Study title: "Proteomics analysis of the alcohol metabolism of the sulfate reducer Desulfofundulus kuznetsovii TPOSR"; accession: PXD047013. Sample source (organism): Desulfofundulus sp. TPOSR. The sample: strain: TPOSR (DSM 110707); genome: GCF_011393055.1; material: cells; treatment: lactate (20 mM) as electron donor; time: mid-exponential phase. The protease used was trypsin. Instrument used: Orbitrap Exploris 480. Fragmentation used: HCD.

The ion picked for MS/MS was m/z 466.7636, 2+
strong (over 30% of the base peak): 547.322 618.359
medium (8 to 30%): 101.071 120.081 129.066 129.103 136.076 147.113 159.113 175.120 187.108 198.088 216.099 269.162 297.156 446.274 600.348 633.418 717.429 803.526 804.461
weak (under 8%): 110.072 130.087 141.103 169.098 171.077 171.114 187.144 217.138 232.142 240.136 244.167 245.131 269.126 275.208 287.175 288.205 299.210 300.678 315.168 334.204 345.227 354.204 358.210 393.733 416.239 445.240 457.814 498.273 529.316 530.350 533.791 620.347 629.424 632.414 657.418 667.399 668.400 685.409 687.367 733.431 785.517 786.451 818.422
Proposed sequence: GASVATTLGR
Estimated confidence: 0.99
Formula: C38H69N13O14
Error: +4.2 ppm
Matched intensity: 59%
Bond coverage: 8 of 9
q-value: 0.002
Residues whose order the peaks leave open: G1-A2
Interpreted peaks: y6 (618.359), y5 (547.322), internal SV-CO (159.113), b3 (216.099), y7 (717.429), y8 (804.461), b3-H2O (198.088), y1 (175.120), y4 (446.274), y6-H2O (600.348), b4-H2O (297.156), a2 (101.071), b2 (129.066), internal SV (187.108), y8-H2O^2 (393.733), internal SV-H2O (169.098), y3 (345.227), y8-H2O (786.451), a4 (287.175), y2 (232.142), y6-H2O^2 (300.678), y5-H2O (529.316), b4 (315.168), internal VA (171.114)